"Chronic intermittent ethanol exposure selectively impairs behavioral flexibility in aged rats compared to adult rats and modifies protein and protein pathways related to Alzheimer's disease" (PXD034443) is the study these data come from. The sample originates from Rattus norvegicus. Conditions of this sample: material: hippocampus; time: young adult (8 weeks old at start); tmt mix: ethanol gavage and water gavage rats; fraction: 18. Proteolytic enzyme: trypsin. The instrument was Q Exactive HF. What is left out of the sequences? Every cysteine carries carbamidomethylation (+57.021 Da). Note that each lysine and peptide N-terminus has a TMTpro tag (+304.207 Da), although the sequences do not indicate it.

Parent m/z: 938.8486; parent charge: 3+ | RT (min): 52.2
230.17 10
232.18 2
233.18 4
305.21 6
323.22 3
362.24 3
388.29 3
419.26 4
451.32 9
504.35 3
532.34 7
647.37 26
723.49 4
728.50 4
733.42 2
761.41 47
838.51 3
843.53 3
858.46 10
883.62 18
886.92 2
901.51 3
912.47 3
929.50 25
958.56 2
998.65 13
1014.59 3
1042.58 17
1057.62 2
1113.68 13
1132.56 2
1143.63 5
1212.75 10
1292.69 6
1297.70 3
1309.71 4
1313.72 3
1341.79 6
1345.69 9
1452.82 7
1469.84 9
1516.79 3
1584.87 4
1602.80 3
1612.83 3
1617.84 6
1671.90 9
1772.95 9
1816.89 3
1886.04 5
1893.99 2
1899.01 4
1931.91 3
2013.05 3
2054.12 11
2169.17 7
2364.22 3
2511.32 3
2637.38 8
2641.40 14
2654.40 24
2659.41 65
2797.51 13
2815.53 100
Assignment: GGIDNPAITSDQEVDDKK (0.99)
Molecular formula: C102[13C]21H203N25[15N]6O42; Mass error: +0.4 ppm; Protein match: Rho GTPase-activating protein 5 (Arhgap5, A6HBI5); Taxon: Rattus norvegicus; Order taken from the database: none
Explained peaks: 451.32 = y1 | 883.62 = y2 | 998.65 = y3 | 1113.68 = y4 | 1212.75 = y5 | 1341.79 = y6 | 1469.84 = y7 | 1584.87 = y8 | 1671.90 = y9 | 1772.95 = y10 | 1886.04 = y11 | 2054.12 = y13 | 362.24 = b1 | 419.26 = b2 | 532.34 = b3 | 647.37 = b4 | 761.41 = b5 | 858.46 = b6 | 929.50 = b7 | 1042.58 = b8 | 1143.63 = b9 | 1345.69 = b11 | 1602.80 = b13 | 1816.89 = b15 | 1931.91 = b16 | 2364.22 = b17 | 1452.82 = y7-NH3 | 912.47 = b7-NH3 | 504.35 = a3 | 733.42 = a5 | 901.51 = a7 | 1014.59 = a8 | 305.21 = cleaved tag